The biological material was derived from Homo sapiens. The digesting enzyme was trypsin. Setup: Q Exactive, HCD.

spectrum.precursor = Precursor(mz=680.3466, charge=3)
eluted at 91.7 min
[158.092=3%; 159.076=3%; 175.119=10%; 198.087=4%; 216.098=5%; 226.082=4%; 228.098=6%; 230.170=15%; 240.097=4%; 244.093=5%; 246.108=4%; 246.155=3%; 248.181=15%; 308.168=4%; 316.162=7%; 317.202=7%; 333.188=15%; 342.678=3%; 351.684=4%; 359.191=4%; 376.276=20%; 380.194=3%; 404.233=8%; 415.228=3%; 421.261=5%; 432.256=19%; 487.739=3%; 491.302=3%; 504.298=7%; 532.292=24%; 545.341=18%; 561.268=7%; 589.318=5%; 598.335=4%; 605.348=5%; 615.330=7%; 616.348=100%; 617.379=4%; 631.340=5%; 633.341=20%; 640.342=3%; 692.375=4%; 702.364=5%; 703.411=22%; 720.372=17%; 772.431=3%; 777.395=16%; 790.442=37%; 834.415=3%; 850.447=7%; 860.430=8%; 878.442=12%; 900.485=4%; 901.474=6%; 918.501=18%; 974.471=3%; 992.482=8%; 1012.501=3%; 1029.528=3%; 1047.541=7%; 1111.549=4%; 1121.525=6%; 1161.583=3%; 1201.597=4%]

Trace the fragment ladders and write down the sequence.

The precursor appears at m/z 680.3466 with charge 3+; its neutral mass is 2038.018 Da.

Series: y; read from: C-terminus; start: water plus a proton (19.018):
y1 175.119: +156.101 = R
y2 246.155: +71.036 = A
y3 333.188: +87.033 = S
y4 432.256: +99.068 = V
y5 545.341: +113.085 = L/I
y7 703.411: +158.070 = possibly A + S, or G + T
y8 790.442: +87.031 = S
y9 918.501: +128.059 = Q
y10 1047.541: +129.040 = E
y11 1161.583: +114.042 = N
Remainder from the last y ion to MH+: 877.44 = an open gap

b series (read from the N-terminus; start 1.007, a proton):
b1 317.202: +316.195 = S with the terminal +229.16
b2 404.233: +87.031 = S
b3 532.292: +128.059 = Q
b4 633.341: +101.049 = T
b5 720.372: +87.031 = S
b6 777.395: +57.023 = G
b7 878.442: +101.047 = T
b8 992.482: +114.040 = N
b9 1121.525: +129.043 = E

So far the sequence reads (+229.16)-SSQTSGTNEQS<158.070>LVSAR, with masses in place of the unread parts. L = Leu or Ile.

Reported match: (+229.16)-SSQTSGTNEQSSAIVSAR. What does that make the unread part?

158.070 Da is SA, whose residues add up to 158.069.
The peptide's calculated mass is 2038.013 Da.

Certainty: very high
Fragment annotation:
175.119 → y1
246.155 → y2
333.188 → y3
432.256 → y4
545.341 → y5
703.411 → y7
790.442 → y8
918.501 → y9
1047.541 → y10
1161.583 → y11
317.202 → b1
404.233 → b2
532.292 → b3
633.341 → b4
720.372 → b5
777.395 → b6
878.442 → b7
992.482 → b8
1121.525 → b9
158.092 → y1-NH3
316.162 → y3-NH3
415.228 → y4-NH3
772.431 → y8-H2O
900.485 → y9-H2O
901.474 → y9-NH3
1029.528 → y10-H2O
615.330 → b4-H2O
702.364 → b5-H2O
860.430 → b7-H2O
974.471 → b8-H2O
504.298 → a3
605.348 → a4
692.375 → a5
850.447 → a7
159.076 → GT internal
198.087 → SQ-H2O internal
216.098 → SQ internal
226.082 → NE-H2O internal
228.098 → TSG-H2O internal
244.093 → NE internal
246.108 → TSG internal
359.191 → SSAI internal
230.170 → cleaved tag